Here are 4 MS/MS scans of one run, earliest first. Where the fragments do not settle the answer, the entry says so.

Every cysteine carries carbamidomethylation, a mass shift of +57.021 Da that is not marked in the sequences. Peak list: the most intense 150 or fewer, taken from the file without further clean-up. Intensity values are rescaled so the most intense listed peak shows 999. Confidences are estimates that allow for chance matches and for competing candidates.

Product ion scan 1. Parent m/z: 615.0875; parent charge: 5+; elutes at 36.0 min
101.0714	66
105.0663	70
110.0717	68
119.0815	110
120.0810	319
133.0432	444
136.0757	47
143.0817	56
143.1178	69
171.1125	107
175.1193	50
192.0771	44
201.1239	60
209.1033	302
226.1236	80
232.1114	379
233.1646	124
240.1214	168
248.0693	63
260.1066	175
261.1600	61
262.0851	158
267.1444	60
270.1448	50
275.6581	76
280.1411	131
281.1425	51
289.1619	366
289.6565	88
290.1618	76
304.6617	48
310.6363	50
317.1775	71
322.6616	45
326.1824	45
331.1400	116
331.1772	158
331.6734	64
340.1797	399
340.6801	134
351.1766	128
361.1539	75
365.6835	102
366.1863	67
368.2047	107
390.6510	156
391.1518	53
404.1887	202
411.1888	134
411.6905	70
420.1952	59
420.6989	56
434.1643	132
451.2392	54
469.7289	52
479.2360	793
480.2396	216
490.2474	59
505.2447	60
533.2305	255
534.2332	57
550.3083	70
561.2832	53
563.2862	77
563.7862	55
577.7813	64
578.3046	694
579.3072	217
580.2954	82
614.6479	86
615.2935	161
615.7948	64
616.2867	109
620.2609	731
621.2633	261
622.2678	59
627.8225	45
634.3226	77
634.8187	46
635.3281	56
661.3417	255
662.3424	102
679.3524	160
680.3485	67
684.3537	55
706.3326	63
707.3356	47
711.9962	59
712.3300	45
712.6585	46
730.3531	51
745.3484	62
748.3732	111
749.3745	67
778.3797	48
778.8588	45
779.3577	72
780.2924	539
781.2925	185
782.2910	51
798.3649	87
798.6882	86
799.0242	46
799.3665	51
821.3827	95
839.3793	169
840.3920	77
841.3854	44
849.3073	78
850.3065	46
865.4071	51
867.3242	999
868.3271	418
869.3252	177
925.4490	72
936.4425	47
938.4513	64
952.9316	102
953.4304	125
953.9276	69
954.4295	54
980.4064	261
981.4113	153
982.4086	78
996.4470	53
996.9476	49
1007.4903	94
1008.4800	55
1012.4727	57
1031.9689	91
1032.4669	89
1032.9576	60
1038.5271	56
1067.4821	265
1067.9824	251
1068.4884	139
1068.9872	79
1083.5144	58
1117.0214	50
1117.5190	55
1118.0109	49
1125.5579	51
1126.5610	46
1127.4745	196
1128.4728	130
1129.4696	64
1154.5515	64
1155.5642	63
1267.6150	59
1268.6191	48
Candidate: AHAAQVTCVAASPHKDSVFLSCSEDN[Deamidated]RI
How sure: likely
Alternative assignments: AHAAQVTCVAASPHKDSVFLSCSEDNR[Deamidated]I - long shot; AHAAQVTCVAASPHKDSVFLSCSEDNRI isolated at M+1 - long shot
Marked peaks (top candidate): 101.0714 immonium Q, 110.0717 immonium H, 120.0810 immonium F, 133.0432 immonium C(cam), 209.1033 b2+, 240.1214 b5++, 280.1411 b3+, 281.1425 b3+ M+1, 289.6565 b6++, 331.1400 internal CVA, 331.1772 b7-H2O++, 340.1797 b7++, 340.6801 b7++ M+1, 351.1766 b4+, 361.1539 internal VTC, 411.1888 b8-H2O++, 411.6905 b8-H2O++ M+1, 420.1952 b8++, 420.6989 b8++ M+1, 451.2392 a5+, 469.7289 b9++, 479.2360 b5+, 480.2396 b5+ M+1, 505.2447 b10++, 550.3083 a6+, 561.2832 b6-NH3+, 578.3046 b6+, 579.3072 b6+ M+1, 661.3417 b7-H2O+, 662.3424 b7-H2O+ M+1, 679.3524 b7+, 711.9962 y19+++, 712.3300 y19+++ M+1, 712.6585 y19+++ M+2, 798.3649 y21+++, 839.3793 b8+, 938.4513 b9+, 952.9316 y16++, 953.4304 y16++ M+1, 953.9276 y16++ M+2, 954.4295 y16++ M+3, 996.4470 y17++, 996.9476 y17++ M+1, 1031.9689 y18++, 1032.4669 y18++ M+1, 1117.0214 y20++, 1117.5190 y20++ M+1, 1118.0109 y20++ M+2

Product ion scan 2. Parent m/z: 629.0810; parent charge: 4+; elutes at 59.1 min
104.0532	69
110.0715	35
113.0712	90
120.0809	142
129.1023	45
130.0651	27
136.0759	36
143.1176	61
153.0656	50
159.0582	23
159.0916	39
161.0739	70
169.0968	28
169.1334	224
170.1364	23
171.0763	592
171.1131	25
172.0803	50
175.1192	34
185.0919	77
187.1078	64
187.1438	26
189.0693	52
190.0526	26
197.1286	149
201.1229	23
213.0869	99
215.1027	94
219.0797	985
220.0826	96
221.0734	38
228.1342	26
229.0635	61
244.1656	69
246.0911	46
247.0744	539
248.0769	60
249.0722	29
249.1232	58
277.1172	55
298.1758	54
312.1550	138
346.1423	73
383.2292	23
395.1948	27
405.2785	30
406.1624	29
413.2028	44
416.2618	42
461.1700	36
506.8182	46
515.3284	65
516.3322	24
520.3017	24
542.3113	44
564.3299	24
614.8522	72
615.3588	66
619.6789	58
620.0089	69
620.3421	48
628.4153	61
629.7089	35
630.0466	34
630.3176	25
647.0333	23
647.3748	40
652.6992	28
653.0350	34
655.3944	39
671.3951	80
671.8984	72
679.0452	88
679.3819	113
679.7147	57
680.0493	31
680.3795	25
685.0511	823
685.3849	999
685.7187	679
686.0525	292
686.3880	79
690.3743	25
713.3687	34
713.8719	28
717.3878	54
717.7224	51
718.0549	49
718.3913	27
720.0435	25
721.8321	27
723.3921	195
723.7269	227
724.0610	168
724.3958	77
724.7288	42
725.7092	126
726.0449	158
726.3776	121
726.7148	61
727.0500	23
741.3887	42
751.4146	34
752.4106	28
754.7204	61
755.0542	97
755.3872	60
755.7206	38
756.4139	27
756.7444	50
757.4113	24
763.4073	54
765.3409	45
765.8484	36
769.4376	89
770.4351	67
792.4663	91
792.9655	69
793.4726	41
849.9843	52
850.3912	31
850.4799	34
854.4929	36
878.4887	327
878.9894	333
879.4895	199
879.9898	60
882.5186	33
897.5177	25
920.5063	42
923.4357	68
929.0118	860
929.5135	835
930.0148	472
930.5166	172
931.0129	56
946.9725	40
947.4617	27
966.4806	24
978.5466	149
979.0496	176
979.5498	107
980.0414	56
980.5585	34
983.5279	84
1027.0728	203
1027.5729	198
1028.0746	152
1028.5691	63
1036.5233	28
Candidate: DMVDPVTGDKLTDRDIIVLQRGG
How sure: very likely
Alternative assignments: none
Marked peaks: 104.0532 immonium M, 169.1334 internal PV-CO, 170.1364 internal PV-CO M+1, 185.0919 internal DP-CO, 187.1078 internal VD-CO, 197.1286 internal PV, 201.1229 internal VT, 213.0869 internal DP, 215.1027 internal VD, 219.0797 a2+, 220.0826 a2+ M+1, 229.0635 b2-H2O+, 247.0744 b2+, 248.0769 b2+ M+1, 298.1758 internal PVT, 312.1550 internal VDP, 346.1423 b3+, 413.2028 internal DPVT, 461.1700 b4+, 619.6789 y17+++, 620.0089 y17+++ M+1, 620.3421 y17+++ M+2, 652.6992 y18+++, 653.0350 y18+++ M+1, 685.0511 y19+++, 685.3849 y19+++ M+1, 685.7187 y19+++ M+2, 686.0525 y19+++ M+3, 723.3921 y20+++, 723.7269 y20+++ M+1, 724.0610 y20+++ M+2, 724.3958 y20+++ M+3, 756.4139 y21+++, 756.7444 y21+++ M+1, 792.4663 y14++, 792.9655 y14++ M+1, 793.4726 y14++ M+2, 849.9843 y15++, 850.4799 y15++ M+1, 878.4887 y16++, 878.9894 y16++ M+1, 879.4895 y16++ M+2, 879.9898 y16++ M+3, 920.5063 y17-NH3++, 929.0118 y17++, 929.5135 y17++ M+1, 930.0148 y17++ M+2, 930.5166 y17++ M+3, 978.5466 y18++, 979.0496 y18++ M+1, 979.5498 y18++ M+2, 1027.0728 y19++, 1027.5729 y19++ M+1, 1028.0746 y19++ M+2, 1028.5691 y19++ M+3

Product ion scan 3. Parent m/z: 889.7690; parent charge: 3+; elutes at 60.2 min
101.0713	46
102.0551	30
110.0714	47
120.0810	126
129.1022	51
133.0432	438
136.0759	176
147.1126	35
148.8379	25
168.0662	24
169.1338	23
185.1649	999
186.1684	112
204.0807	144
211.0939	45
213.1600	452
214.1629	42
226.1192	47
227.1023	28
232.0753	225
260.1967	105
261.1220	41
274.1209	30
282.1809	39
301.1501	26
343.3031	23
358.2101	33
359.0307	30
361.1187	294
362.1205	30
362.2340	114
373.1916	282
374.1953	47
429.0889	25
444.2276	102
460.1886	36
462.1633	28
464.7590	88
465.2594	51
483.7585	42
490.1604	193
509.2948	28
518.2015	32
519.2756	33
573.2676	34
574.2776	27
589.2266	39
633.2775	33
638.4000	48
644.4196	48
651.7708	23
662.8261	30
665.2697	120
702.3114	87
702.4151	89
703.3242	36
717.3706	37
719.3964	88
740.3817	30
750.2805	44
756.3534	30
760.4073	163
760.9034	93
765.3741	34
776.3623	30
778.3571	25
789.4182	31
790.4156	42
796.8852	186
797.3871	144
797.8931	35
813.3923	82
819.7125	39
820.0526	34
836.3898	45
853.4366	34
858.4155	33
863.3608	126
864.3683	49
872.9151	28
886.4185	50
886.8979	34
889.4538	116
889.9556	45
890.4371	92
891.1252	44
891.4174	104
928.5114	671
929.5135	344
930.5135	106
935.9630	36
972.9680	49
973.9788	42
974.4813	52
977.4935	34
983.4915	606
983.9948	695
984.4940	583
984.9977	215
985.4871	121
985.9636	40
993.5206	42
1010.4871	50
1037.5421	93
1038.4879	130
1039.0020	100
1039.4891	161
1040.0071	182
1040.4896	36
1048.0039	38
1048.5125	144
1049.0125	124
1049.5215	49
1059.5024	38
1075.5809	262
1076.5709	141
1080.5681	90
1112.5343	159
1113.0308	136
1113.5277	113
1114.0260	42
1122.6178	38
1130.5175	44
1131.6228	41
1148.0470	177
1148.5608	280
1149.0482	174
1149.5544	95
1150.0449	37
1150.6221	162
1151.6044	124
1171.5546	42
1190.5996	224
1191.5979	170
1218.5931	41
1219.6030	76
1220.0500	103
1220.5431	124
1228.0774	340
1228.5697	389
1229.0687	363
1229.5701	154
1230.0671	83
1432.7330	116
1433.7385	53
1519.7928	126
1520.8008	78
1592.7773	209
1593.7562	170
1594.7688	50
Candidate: VICAEEPYICKDFPETNN[Deamidated]ILKI
How sure: toss-up
Alternative assignments: VICAEEPYICKDFPETN[Deamidated]NILKI - toss-up
Localization is not certain.
Marked peaks (top candidate): 102.0551 immonium E, 120.0810 immonium F, 133.0432 immonium C(cam), 136.0759 immonium Y, 185.1649 a2+, 186.1684 a2+ M+1, 204.0807 internal CA-CO, 213.1600 b2+, 214.1629 b2+ M+1, 227.1023 internal EP, 232.0753 internal CA, 260.1967 y2+, 261.1220 internal PY, 274.1209 internal IC, 361.1187 internal CAE, 362.1205 internal CAE M+1, 373.1916 b3+, 374.1953 b3+ M+1, 444.2276 b4+, 464.7590 y8-NH3++, 465.2594 y8-NH3++ M+1, 490.1604 internal CAEE, 573.2676 b5+, 702.3114 b6+, 796.8852 y13++, 797.3871 y13++ M+1, 797.8931 y13++ M+2, 853.4366 y14++, 928.5114 y8-NH3+, 929.5135 y8-NH3+ M+1, 930.5135 y8-NH3+ M+2, 983.4915 y16++, 983.9948 y16++ M+1, 984.4940 y16++ M+2, 984.9977 y16++ M+3, 1039.4891 y17-NH3++, 1048.0039 y17++, 1112.5343 y18++, 1113.0308 y18++ M+1, 1113.5277 y18++ M+2, 1114.0260 y18++ M+3, 1148.0470 y19++, 1228.0774 y20++, 1228.5697 y20++ M+1, 1229.0687 y20++ M+2, 1229.5701 y20++ M+3, 1592.7773 y13+

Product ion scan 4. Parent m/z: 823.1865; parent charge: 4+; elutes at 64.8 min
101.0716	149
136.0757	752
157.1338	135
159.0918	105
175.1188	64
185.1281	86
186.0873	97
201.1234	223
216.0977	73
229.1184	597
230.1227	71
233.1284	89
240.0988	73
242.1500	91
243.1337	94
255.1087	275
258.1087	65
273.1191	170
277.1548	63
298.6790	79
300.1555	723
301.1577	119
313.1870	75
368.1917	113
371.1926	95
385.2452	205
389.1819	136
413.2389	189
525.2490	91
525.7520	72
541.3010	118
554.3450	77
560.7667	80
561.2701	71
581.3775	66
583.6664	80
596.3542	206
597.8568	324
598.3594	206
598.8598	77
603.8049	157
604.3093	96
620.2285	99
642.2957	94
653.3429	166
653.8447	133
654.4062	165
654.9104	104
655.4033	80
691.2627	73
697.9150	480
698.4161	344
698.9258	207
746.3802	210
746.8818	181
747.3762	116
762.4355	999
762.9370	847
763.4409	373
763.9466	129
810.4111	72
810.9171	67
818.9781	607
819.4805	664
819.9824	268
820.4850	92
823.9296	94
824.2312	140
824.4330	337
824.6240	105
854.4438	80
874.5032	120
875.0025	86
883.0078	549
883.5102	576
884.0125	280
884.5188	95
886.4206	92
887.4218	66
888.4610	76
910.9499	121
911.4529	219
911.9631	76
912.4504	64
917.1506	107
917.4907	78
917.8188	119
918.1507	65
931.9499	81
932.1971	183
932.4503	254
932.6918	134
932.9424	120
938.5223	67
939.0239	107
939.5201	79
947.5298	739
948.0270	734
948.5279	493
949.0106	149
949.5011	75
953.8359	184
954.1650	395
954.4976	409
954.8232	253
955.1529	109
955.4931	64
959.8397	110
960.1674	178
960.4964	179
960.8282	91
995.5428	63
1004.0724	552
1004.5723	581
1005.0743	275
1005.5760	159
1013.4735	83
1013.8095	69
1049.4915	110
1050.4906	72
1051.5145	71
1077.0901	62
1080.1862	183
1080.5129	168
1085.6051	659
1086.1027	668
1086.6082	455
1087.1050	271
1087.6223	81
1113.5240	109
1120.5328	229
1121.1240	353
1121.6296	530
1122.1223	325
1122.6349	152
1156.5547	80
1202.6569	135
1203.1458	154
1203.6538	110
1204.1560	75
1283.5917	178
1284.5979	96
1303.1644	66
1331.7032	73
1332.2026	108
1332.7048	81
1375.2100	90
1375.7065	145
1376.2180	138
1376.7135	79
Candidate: VEAIQSGSNYAYLEQLESLSAKGRPIPVR[Deamidated]L
How sure: toss-up
Alternative assignments: VEAIQSGSNYAYLEQLESLSAKGR[Deamidated]PIPVRL - long shot; VEAIQSGSNYAYLEQ[Deamidated]LESLSAKGRPIPVRL - long shot
Localization is not certain.
Marked peaks (top candidate): 101.0716 immonium Q, 136.0757 immonium Y, 157.1338 internal AI-CO, 185.1281 internal AI, 201.1234 a2+, 216.0977 internal QS, 229.1184 b2+, 230.1227 b2+ M+1, 242.1500 internal IQ, 243.1337 internal LE, 255.1087 internal QSG-H2O, 258.1087 internal EQ, 273.1191 internal QSG, 277.1548 internal YL, 300.1555 b3+, 301.1577 b3+ M+1, 313.1870 internal AIQ, 371.1926 internal LEQ, 413.2389 b4+, 541.3010 b5+, 554.3450 y10++, 597.8568 y11++, 598.3594 y11++ M+1, 598.8598 y11++ M+2, 654.4062 y12++, 654.9104 y12++ M+1, 697.9150 y13++, 698.4161 y13++ M+1, 762.4355 y14++, 762.9370 y14++ M+1, 763.4409 y14++ M+2, 763.9466 y14++ M+3, 818.9781 y15++, 819.4805 y15++ M+1, 819.9824 y15++ M+2, 820.4850 y15++ M+3, 874.5032 y16-NH3++, 875.0025 y16-NH3++ M+1, 883.0078 y16++, 883.5102 y16++ M+1, 884.0125 y16++ M+2, 884.5188 y16++ M+3, 886.4206 b9+, 887.4218 b9+ M+1, 917.1506 y25+++, 917.4907 y25+++ M+1, 917.8188 y25+++ M+2, 918.1507 y25+++ M+3, 938.5223 y17-H2O++, 939.0239 y17-NH3++, 939.5201 y17-NH3++ M+1, 947.5298 y17++, 948.0270 y17++ M+1, 948.5279 y17++ M+2, 959.8397 y26+++, 960.1674 y26+++ M+1, 960.4964 y26+++ M+2, 960.8282 y26+++ M+3, 995.5428 y18-NH3++, 1004.0724 y18++, 1004.5723 y18++ M+1, 1005.0743 y18++ M+2, 1005.5760 y18++ M+3, 1049.4915 b10+, 1050.4906 b10+ M+1, 1077.0901 y19-NH3++, 1085.6051 y19++, 1086.1027 y19++ M+1, 1086.6082 y19++ M+2, 1087.1050 y19++ M+3, 1120.5328 b11+, 1121.1240 y20++, 1121.6296 y20++ M+1, 1122.1223 y20++ M+2, 1202.6569 y21++, 1283.5917 b12+, 1284.5979 b12+ M+1, 1331.7032 y24++, 1332.2026 y24++ M+1, 1332.7048 y24++ M+2, 1375.2100 y25++, 1375.7065 y25++ M+1, 1376.2180 y25++ M+2, 1376.7135 y25++ M+3

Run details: Species of origin: Homo sapiens. Experimental condition: strain: Jurkat; extract: K-GG peptide immunoprecipitation; method: SILAC triple labelling (light/medium/heavy), basic reversed-phase fractionation; fraction: basic reversed-phase fraction 7. The spectra were recorded with HCD fragmentation.